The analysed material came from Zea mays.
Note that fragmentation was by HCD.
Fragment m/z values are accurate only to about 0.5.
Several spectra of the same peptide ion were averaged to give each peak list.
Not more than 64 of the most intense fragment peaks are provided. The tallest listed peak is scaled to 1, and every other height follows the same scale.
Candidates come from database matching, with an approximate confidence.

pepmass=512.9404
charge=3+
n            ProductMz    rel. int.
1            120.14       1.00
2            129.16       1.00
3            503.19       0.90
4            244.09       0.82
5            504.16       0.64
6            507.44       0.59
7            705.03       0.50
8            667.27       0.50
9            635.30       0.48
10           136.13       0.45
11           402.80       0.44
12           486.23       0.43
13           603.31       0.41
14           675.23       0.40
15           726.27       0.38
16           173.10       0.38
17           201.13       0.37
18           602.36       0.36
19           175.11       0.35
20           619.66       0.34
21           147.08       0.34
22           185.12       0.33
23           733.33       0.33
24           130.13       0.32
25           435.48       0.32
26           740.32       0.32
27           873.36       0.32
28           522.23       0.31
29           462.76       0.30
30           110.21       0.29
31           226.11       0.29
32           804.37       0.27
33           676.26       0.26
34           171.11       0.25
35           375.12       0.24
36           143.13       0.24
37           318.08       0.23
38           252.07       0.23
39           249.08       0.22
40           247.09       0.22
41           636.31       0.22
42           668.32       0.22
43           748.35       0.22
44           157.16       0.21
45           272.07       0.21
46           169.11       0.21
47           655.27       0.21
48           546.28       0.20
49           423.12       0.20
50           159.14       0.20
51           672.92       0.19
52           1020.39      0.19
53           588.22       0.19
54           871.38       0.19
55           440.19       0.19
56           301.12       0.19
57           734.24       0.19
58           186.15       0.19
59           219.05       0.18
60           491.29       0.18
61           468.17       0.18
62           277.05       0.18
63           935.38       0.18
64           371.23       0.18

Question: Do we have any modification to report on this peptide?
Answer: Yes. Present: oxidation on M11.

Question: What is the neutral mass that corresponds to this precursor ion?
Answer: 1535.799 Da, obtained as 3 × (m/z − 1.00728).

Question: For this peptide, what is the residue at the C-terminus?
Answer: Lysine, i.e. K.

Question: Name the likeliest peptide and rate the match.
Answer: KGLFGVMHYLM(ox)PK (prob. 0.99)

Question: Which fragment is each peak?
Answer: 120.14 imm F | 136.13 imm Y | 147.08 y1 | 169.11 b2-NH3 | 226.11 y2-H2O | 244.09 y2 | 252.07 b5++ | 402.80 y6++ | 435.48 b8++ | 468.17 y7++ | 486.23 y4-H2O or b5-NH3 | 503.19 b5 | 546.28 y9++ | 602.36 b6 | 619.66 y10++ | 667.27 y5 | 668.32 y5 iso1 | 705.03 y12++ | 733.33 b7 | 734.24 b7 iso1 | 804.37 y6 | 935.38 y7

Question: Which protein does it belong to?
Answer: Phosphoenolpyruvate carboxykinase (ATP) (Q9SLZ0), residues 329 to 341.

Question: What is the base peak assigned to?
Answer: Ion: imm F. m/z: 120.14. Corresponds to the immonium ion of phenylalanine.